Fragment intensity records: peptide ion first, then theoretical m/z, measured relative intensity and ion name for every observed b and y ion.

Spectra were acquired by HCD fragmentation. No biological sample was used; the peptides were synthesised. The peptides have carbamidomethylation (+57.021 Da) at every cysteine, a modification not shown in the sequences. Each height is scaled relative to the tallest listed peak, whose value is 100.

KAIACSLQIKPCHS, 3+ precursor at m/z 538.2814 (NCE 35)
106.05 [7] [y1] | 192.63 [1] [b4++]
200.14 [20] [b2] | 243.11 [63] [y2]
250.60 [2] [y4++] | 272.65 [2] [b5++]
313.22 [15] [b3] | 314.65 [5] [y5++]
316.17 [3] [b6++] | 371.19 [2] [y6++]
372.71 [2] [b7++] | 384.26 [12] [b4]
403.14 [17] [y3] | 435.22 [3] [y7++]
436.74 [1] [b8++] | 491.76 [3] [y8++]
500.19 [100] [y4] | 535.28 [5] [y9++]
544.29 [9] [b5] | 615.29 [14] [y10++]
628.29 [36] [y5] | 631.32 [23] [b6]
650.81 [17] [y11++] | 685.87 [2] [b12++]
707.35 [9] [y12++] | 741.37 [19] [y6]
742.87 [8] [y13++] | 744.41 [14] [b7]
754.40 [1] [b13++] | 869.43 [9] [y7]
872.47 [9] [b8] | 982.51 [5] [y8]
985.55 [5] [b9] | 1069.55 [7] [y9]
1229.58 [1] [y10]

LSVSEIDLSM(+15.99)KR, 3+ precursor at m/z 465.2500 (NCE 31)
175.12 [15] [y1] | 201.12 [33] [b2]
303.21 [4] [y2] | 325.69 [6] [y5++]
383.20 [7] [y6++] | 439.74 [25] [y7++]
450.25 [6] [y3] | 504.26 [17] [y8++]
537.28 [24] [y4] | 547.78 [100] [y9++]
597.31 [57] [y10++] | 640.83 [62] [y11++]
650.37 [18] [y5] | 765.39 [45] [y6]
878.48 [22] [y7] | 1007.52 [8] [y8]
1094.55 [17] [y9]

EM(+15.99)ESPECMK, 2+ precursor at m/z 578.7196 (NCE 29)
147.11 [7] [y1] | 277.09 [10] [b2]
278.15 [7] [y2] | 332.64 [7] [y5++]
376.16 [1] [y6++] | 406.13 [2] [b3]
438.18 [17] [y3] | 493.16 [1] [b4]
514.20 [4] [y8++] | 567.23 [6] [y4]
664.28 [100] [y5] | 751.31 [39] [y6]
880.35 [41] [y7]

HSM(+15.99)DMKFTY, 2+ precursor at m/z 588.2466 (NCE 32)
182.08 [100] [y1] | 225.10 [46] [b2]
283.13 [67] [y2] | 487.16 [32] [b4]
497.71 [22] [b8++] | 618.20 [27] [b5]
746.30 [41] [b6]

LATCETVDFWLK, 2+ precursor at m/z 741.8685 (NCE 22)
147.11 [12] [y1] | 185.13 [21] [b2]
260.20 [11] [y2] | 286.18 [14] [b3]
446.21 [5] [b4] | 446.28 [10] [y3]
575.25 [8] [b5] | 593.34 [13] [y4]
599.28 [15] [y9++] | 649.81 [100] [y10++]
685.33 [9] [y11++] | 708.37 [20] [y5]
775.37 [4] [b7] | 807.44 [14] [y6]
890.39 [5] [b8] | 908.49 [27] [y7]
1037.53 [25] [y8] | 1197.56 [19] [y9]
1223.54 [3] [b10] | 1298.61 [17] [y10]
1336.62 [2] [b11] | 1369.65 [5] [y11]

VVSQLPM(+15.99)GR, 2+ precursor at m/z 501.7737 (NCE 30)
175.12 [9] [y1] | 199.14 [38] [b2]
232.14 [2] [y2] | 238.62 [2] [y4++]
286.18 [4] [b3] | 359.19 [2] [y6++]
402.71 [6] [y7++] | 414.23 [6] [b4]
476.23 [76] [y4] | 527.32 [4] [b5]
589.31 [30] [y5] | 717.37 [13] [y6]
804.40 [100] [y7] | 903.47 [6] [y8]

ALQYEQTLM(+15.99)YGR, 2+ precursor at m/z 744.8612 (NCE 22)
175.12 [8] [y1] | 185.13 [35] [b2]
232.14 [38] [y2] | 313.19 [95] [b3]
395.20 [56] [y3] | 442.72 [2] [y7++]
476.25 [24] [b4] | 507.24 [2] [y8++]
542.24 [48] [y4] | 588.77 [5] [y9++]
605.29 [29] [b5] | 652.80 [100] [y10++]
655.32 [34] [y5] | 709.34 [11] [y11++]
733.35 [15] [b6] | 756.37 [44] [y6]
834.40 [11] [b7] | 884.43 [45] [y7]
947.48 [7] [b8] | 1013.47 [42] [y8]
1094.52 [12] [b9] | 1176.54 [65] [y9]
1257.58 [5] [b10] | 1304.59 [9] [y10]
1314.60 [2] [b11]

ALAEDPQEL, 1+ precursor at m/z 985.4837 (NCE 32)
132.10 [9] [y1] | 185.13 [30] [b2]
256.17 [12] [b3] | 385.21 [11] [b4]
389.20 [20] [y3] | 486.26 [100] [y4]
500.24 [12] [b5] | 725.35 [14] [b7]
854.39 [15] [b8]

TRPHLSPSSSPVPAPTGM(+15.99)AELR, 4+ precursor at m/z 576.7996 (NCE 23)
175.12 [2] [y1] | 288.20 [2] [y2]
346.70 [2] [b6++] | 383.20 [6] [b11+++]
416.22 [3] [b12+++] | 445.72 [59] [y8++]
448.57 [19] [b13+++] | 472.25 [10] [b14+++]
525.77 [23] [b10++] | 529.77 [65] [y10++]
574.30 [13] [b11++] | 623.83 [100] [b12++]
627.83 [3] [y12++] | 672.36 [4] [b13++]
692.34 [7] [y6] | 707.88 [33] [b14++]
793.39 [5] [y7] | 890.44 [29] [y8]
961.48 [3] [y9] | 1050.53 [2] [b10]
1058.53 [14] [y10]

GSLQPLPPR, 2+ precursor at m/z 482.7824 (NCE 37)
145.06 [1] [b2] | 175.12 [9] [y1]
258.14 [3] [b3] | 272.17 [4] [y2]
290.18 [1] [y5++] | 369.22 [31] [y3]
386.20 [1] [b4] | 454.27 [1] [y8++]
482.31 [7] [y4] | 483.26 [1] [b5]
579.36 [100] [y5] | 707.42 [6] [y6]
820.50 [1] [y7]

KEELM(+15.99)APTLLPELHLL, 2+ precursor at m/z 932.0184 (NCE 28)
245.19 [2] [y2] | 258.14 [3] [b2]
382.24 [32] [y3] | 387.19 [5] [b3]
495.33 [13] [y4] | 500.27 [7] [b4]
515.27 [1] [b9++] | 571.81 [3] [b10++]
573.35 [1] [y10++] | 620.34 [2] [b11++]
624.37 [1] [y5] | 647.31 [8] [b5]
684.86 [6] [b12++] | 718.34 [24] [b6]
721.42 [53] [y6] | 741.40 [6] [b13++]
809.93 [100] [b14++] | 834.51 [20] [y7]
866.47 [87] [b15++] | 867.97 [2] [y15++]
916.44 [3] [b8] | 947.59 [3] [y8]
1029.53 [12] [b9] | 1048.64 [1] [y9]
1142.61 [40] [b10] | 1145.69 [26] [y10]
1216.73 [9] [y11] | 1363.77 [2] [y12]
1368.71 [6] [b12] | 1476.85 [1] [y13]
1481.79 [6] [b13]

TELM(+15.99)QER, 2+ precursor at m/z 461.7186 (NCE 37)
175.12 [89] [y1] | 231.10 [100] [b2]
304.16 [20] [y2] | 344.18 [3] [b3]
432.22 [69] [y3] | 579.26 [56] [y4]
692.34 [51] [y5] | 821.38 [10] [y6]